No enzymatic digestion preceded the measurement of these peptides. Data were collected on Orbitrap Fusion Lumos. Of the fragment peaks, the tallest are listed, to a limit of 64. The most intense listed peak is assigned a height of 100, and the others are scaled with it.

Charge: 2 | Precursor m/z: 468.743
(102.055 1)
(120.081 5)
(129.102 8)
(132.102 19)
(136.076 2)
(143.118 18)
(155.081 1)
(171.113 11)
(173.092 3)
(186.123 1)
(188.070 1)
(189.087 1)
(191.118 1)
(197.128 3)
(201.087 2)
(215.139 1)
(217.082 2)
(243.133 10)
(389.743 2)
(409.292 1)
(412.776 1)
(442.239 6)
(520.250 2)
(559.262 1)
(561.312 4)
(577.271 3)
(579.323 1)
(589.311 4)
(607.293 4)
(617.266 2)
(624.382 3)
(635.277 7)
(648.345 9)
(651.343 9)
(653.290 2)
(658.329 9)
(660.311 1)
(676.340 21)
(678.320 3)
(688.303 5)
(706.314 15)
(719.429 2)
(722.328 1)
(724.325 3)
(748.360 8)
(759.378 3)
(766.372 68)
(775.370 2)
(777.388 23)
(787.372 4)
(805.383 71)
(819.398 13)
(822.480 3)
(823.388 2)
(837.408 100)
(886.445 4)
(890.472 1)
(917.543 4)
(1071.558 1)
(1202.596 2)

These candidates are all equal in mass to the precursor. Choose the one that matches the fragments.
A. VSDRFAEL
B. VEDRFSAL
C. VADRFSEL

Answer: C, VADRFSEL.

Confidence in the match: 99%
Assignments:
- immonium E, 102.055
- immonium F, 120.081
- y1, 132.102
- a2, 143.118
- b2, 171.113
- internal-SE-CO, 189.087
- internal-SE, 217.082
- y2-H2O, 243.133
- b4, 442.239
- internal-RFSE, 520.250
- a5, 561.312
- b5, 589.311
- a6, 648.345
- y5, 651.343
- b6-H2O, 658.329
- b6, 676.340
- y6-H2O, 748.360
- y6, 766.372
- a7, 777.388
- b7-H2O, 787.372
- b7, 805.383
- y7-H2O, 819.398
- y7, 837.408